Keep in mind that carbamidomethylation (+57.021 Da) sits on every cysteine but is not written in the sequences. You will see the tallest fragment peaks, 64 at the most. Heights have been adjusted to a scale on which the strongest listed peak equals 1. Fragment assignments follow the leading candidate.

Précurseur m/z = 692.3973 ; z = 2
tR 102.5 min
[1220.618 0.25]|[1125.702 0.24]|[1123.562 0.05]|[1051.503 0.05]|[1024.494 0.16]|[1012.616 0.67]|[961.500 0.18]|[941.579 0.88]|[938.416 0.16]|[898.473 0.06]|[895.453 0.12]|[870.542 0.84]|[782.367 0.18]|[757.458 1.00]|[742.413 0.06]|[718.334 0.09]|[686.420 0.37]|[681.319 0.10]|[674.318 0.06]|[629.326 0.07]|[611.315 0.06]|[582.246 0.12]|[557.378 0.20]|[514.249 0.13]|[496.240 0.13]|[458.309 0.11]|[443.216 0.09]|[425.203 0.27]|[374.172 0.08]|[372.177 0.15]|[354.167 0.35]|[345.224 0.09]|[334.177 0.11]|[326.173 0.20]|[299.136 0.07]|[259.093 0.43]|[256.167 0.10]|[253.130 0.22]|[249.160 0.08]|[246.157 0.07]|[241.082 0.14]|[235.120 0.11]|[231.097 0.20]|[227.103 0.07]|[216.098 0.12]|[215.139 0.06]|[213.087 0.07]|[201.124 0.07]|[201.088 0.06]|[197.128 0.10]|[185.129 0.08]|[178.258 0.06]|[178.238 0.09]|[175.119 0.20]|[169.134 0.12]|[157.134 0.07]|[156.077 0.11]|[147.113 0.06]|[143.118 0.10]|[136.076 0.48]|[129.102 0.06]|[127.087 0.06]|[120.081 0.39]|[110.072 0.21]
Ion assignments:
| m/z | ion |
|---|---|
| 175.119 | y1 +R |
| 246.157 | y2 +A |
| 345.224 | y3 +V |
| 458.309 | y4 +I |
| 557.378 | y5 +V |
| 686.420 | y6 +E |
| 757.458 | y7 +A |
| 870.542 | y8 +L |
| 941.579 | y9 +A |
| 1012.616 | y10 +A |
| 1125.702 | y11 +L |
| 259.093 | b2 +EE |
| 372.177 | b3 +L |
| 443.216 | b4 +A |
| 514.249 | b5 +A |
| 241.082 | b2-H2O |
| 354.167 | b3-H2O |
| 425.203 | b4-H2O |
| 496.240 | b5-H2O |
| 231.097 | a2 |
| 157.134 | internal LA-CO |
| 185.129 | internal LA |
| 201.088 | internal AE |
| 256.167 | internal LAA |
What it could be:
#1 EELAALAEVIVAR (very high)
Chemical formula: C61H106N16O20
Explained intensity: 59%
Observed mass: 1382.780 Da

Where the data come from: Origin (species): Moorella thermoacetica ATCC 39073. Experimental condition: strain: ATCC 39073. The digest was prepared with trypsin. Mass spectrometer: Orbitrap Fusion Lumos. Fragmentation method: HCD.